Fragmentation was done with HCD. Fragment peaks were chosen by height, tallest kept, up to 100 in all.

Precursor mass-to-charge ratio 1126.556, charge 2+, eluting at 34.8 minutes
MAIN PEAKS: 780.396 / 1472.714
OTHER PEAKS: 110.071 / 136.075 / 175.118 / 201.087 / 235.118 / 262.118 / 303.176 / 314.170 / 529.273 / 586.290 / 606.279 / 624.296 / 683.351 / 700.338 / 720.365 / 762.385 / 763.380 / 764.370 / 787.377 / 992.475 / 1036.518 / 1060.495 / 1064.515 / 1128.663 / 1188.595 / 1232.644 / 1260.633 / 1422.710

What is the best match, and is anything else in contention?
AELVC(+57.02)LSGPHPVPDPPGPEGAR
Confidence: 99%

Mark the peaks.
imm. H: 110.071
y1: 175.118
b2: 201.087
internal PH: 235.118
y3: 303.176
b3: 314.170
y5: 529.273
y6: 586.290
y7: 683.351
y8-18: 762.385
y8: 780.396
y10: 992.475
a10: 1036.518
b10: 1064.515
y12: 1188.595
a12: 1232.644
b12: 1260.633
y14: 1422.710
b14: 1472.714

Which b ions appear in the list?
b2, b3, b10, b12 and b14.

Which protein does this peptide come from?
Esterase OVCA2 (OVCA2, Q8WZ82), residues 37 to 58.